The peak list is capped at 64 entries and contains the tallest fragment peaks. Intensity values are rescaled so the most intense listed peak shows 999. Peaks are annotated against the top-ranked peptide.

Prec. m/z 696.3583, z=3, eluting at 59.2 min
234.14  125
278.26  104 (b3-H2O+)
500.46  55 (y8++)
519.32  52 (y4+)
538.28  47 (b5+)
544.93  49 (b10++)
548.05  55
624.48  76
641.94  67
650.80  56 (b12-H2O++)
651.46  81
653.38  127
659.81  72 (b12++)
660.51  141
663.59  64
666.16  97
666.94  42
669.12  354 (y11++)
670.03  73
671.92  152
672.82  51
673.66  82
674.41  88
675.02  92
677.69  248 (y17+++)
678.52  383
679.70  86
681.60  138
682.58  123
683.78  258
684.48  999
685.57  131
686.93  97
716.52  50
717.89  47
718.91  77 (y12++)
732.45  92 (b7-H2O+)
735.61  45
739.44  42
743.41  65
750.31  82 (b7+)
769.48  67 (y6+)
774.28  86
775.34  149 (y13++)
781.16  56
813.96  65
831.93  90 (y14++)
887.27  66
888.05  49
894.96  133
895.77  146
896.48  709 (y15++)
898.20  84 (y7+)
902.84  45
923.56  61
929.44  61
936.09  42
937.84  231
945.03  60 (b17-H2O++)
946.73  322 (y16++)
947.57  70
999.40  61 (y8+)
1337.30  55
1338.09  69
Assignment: GHTEIIVPQLTESYNSHR(+6)
ID confidence: 99%
Next best: none close
PTMs: a heavy SILAC label on R18 | Formula: C84[13C]6H141N27O30 | Precursor error: -0.4 ppm | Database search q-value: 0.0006 | Measured neutral mass: 2086.053 Da

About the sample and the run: Species sampled: Mus musculus. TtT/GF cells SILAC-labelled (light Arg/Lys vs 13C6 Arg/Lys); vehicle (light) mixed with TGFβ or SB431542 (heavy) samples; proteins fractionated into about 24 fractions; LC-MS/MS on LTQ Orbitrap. Digestion enzyme: trypsin. The spectra were recorded on LTQ Orbitrap. Fragment tolerance: 0.5 m/z.